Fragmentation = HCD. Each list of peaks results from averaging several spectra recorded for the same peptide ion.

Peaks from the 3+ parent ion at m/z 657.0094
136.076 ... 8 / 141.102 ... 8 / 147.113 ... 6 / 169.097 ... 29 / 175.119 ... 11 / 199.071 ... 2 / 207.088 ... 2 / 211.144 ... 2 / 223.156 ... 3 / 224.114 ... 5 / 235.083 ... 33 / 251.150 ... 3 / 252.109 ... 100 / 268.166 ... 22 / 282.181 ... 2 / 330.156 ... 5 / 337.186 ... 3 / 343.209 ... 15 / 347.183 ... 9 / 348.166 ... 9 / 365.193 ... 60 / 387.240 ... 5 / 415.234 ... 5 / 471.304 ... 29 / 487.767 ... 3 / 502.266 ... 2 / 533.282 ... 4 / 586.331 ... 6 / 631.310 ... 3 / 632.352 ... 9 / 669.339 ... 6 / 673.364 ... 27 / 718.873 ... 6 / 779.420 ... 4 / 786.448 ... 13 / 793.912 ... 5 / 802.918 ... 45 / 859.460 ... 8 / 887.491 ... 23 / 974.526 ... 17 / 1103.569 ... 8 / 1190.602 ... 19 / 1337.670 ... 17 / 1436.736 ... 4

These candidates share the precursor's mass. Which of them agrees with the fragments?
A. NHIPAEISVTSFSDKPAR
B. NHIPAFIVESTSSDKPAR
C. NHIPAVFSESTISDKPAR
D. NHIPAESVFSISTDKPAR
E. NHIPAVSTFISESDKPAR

Result: C, NHIPAVFSESTISDKPAR.

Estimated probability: 0.99
Ions assigned:
mz,ion
252.11,b2
365.19,b3
802.92,y15^2
235.08,b2-NH3
169.10,PA internal
471.30,y4
673.36,y6
887.49,y8
268.17,PAV internal
1190.60,y11
974.53,y9
1337.67,y12
343.21,y3
786.45,y7
175.12,y1
348.17,b3-NH3
632.35,b6
347.18,b3-H2O
1103.57,y10
141.10,PA-CO internal
859.46,y16^2
718.87,y13^2
669.34,y12^2
586.33,y5
415.23,PAVF internal
793.91,y15-H2O^2
224.11,a2
779.42,b7
533.28,b5
1436.74,y13
337.19,y6^2
487.77,y9^2
223.16,HI-CO internal
631.31,PAVFSE internal
251.15,HI internal
502.27,PAVFS internal
211.14,IP internal
282.18,IPA internal